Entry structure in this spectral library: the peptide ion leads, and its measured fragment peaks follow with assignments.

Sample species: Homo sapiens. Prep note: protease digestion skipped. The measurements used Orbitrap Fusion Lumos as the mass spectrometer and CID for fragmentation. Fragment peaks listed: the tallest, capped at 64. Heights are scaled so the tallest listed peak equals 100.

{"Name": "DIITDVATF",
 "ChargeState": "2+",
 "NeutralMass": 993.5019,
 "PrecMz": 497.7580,
 "mzs": [829.433,811.429,766.400,748.390,728.384,670.380,657.346,653.317,635.306,571.273,558.279,552.665,540.024,515.956,514.289,480.390,480.185,479.976,479.794,479.750,470.787,465.010,463.363,463.198,461.262,443.251,437.240,423.204,419.229,415.217,342.204,341.640,338.171,324.155,320.160,267.134,253.119,250.657,229.119,215.102,201.124,184.073,178.265,178.255,173.092,166.086,151.081,151.073],
 "intensities": [35,1,9,30,15,3,77,9,8,1,4,1,1,1,2,2,1,1,4,9,4,1,18,1,1,4,6,2,1,1,8,1,37,1,2,11,2,1,12,1,18,2,11,100,4,12,4,6],
 "ann": ["b8","","y7","y7-18","b7","","b6","y6","y6-18","","b5","","","","","","","","","","","","","","","b4","y4","","y4-18","","b3","","y3","","y3-18","y2","","","b2","internal-DV","a2","","","","internal-AT","y1","",""]}
Conf.: 99%

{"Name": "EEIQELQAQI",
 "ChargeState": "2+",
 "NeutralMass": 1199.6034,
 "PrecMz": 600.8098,
 "mzs": [1069.516,1068.494,1051.500,941.458,923.428,870.421,852.409,829.441,810.468,764.364,747.341,742.362,724.351,701.383,696.384,651.280,629.278,611.267,583.292,583.260,582.799,582.267,572.340,570.291,555.313,549.395,549.314,535.261,534.749,526.750,526.258,517.760,504.213,500.235,482.224,479.745,471.232,462.227,459.256,442.226,441.245,437.229,436.233,435.713,434.289,434.253,397.292,372.176,371.192,354.166,331.197,328.161,315.129,314.171,311.135,288.202,260.160,259.092,243.133,242.150,200.103,183.076,178.265,178.255],
 "intensities": [12,2,2,12,3,93,3,13,2,1,2,100,8,14,5,3,33,7,3,3,5,4,33,4,2,1,3,13,5,2,3,3,3,10,4,2,8,2,70,6,11,1,4,2,2,1,16,7,2,4,36,9,3,3,4,2,6,2,3,5,9,2,4,3],
 "ann": ["b9","","b9-18","b8","","b7","b7-18","y7","","","","b6","b6-18","y6","","","b5","b5-18","","","","","y5","","y5-17","","","","","","","","","b4","b4-18","","","","y4","y4-17","y4-18","","","","","","","b3","internal-EIQ","b3-18","y3","internal-QAQ","","y3-17","","","y2","b2","y2-17","y2-18","internal-QA","","",""]}
Conf.: 99%

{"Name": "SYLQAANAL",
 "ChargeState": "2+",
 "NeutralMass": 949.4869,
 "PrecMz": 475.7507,
 "mzs": [819.398,818.395,802.377,787.309,775.381,748.366,731.355,723.334,699.410,634.319,587.316,569.255,563.283,492.244,460.258,459.281,459.222,459.176,458.289,458.253,458.179,458.083,457.278,457.237,457.205,457.117,446.292,443.141,442.622,441.212,441.176,440.280,439.198,433.204,432.273,423.202,417.262,410.699,410.203,404.571,404.238,403.903,388.217,383.227,369.121,364.187,356.560,356.224,355.890,317.181,295.103,295.075,284.517,283.074,239.094,229.155,223.108,221.084,203.139,184.073,178.261,151.088,151.076,143.094],
 "intensities": [10,4,4,3,3,5,2,4,2,27,2,7,7,11,4,100,4,4,30,4,3,3,11,6,6,2,6,5,2,14,5,5,2,2,2,4,4,5,8,7,13,19,6,7,17,5,2,10,14,19,4,2,2,4,3,2,2,4,2,2,7,6,2,2],
 "ann": ["b8","","b8-17","","","b7","","","","b6","y6","","b5","b4","","","","","","","","","","","","","","","","","","","","","","","","","","","","","y4","","","b3","","","","y3","","","","","","","a2","","y2","","","","",""]}
Conf.: 99%

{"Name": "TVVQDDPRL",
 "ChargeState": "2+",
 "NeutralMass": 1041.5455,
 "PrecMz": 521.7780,
 "mzs": [877.327,862.375,842.435,816.416,743.367,729.276,727.410,688.364,658.304,652.217,630.236,615.307,552.213,545.052,543.274,530.305,505.105,504.256,504.219,503.703,503.239,503.108,503.007,501.749,500.282,499.920,499.058,491.235,490.225,489.812,485.312,481.767,481.641,481.503,476.299,470.667,465.250,458.187,456.742,439.168,428.251,425.171,422.688,421.720,417.035,416.212,413.179,408.714,391.197,385.255,354.228,301.058,300.192,300.060,299.061,284.047,283.047,281.051,226.118,201.123,178.261,173.128,151.089,151.081],
 "intensities": [10,3,53,17,24,3,11,5,61,14,17,15,3,3,9,3,91,13,4,3,9,3,3,4,4,3,3,5,4,4,26,34,4,3,4,3,9,18,3,4,3,3,4,37,4,3,19,9,12,100,7,21,3,8,21,5,33,35,3,12,27,17,5,11],
 "ann": ["","","y7","","y6","","","","b6","","","y5","","","b5","","","","","","","","","","y4","","","","","","","","","","","","","internal-VQDD","","","b4","","","y7^2","","","","","","y3","","","b3","","","","","","","b2","","a2","",""]}
Conf.: 95%

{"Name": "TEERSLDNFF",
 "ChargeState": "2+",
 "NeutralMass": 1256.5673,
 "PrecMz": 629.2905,
 "mzs": [1093.492,1092.499,1035.448,1033.520,1027.487,1022.464,945.428,928.402,904.347,875.388,868.468,835.332,831.388,725.244,716.358,687.926,653.863,651.127,648.334,648.190,642.377,637.234,636.592,613.282,612.340,612.263,611.365,610.218,607.818,599.372,593.359,593.324,581.361,575.353,547.803,547.252,546.747,538.242,537.747,532.754,529.235,524.747,518.225,511.733,509.221,481.278,462.319,462.284,462.247,460.305,460.271,452.679,444.308,444.273,442.296,432.311,426.299,423.223,414.300,384.192,313.155,223.108,178.266,178.257],
 "intensities": [15,15,20,13,7,9,15,4,7,12,10,9,12,3,10,7,3,3,24,3,3,5,6,7,23,10,100,23,6,38,15,14,16,5,3,65,44,25,23,19,10,5,11,3,61,6,78,35,8,26,3,3,21,11,12,19,7,6,14,3,7,8,8,26],
 "ann": ["","b9","","","y8","","b8","b8-17","","","","","b7","","b6","","","","","","","","","","","","","","","","","","","","","","b9^2","b9-17^2","b9-18^2","","","","","","","","","","","","","","","","","","","","","","y2","","",""]}
Conf.: 99%

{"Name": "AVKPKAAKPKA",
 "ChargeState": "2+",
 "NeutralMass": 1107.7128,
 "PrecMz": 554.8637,
 "mzs": [938.619,810.521,794.528,721.475,713.471,666.434,585.375,572.870,537.345,536.850,519.347,514.336,510.341,496.326,469.812,443.299,437.418,425.288,315.203,226.155,178.265,178.256,151.078,151.071],
 "intensities": [2,53,10,6,2,4,3,1,2,1,2,1,22,7,18,1,1,4,7,6,7,100,11,2],
 "ann": ["y9","y8","b8","","y7","b7","y6","","","","y10^2","y5","b10^2","internal-PKAAK","y9^2","y4","","y4-18","y3","internal-KP","","","",""]}
Conf.: 99%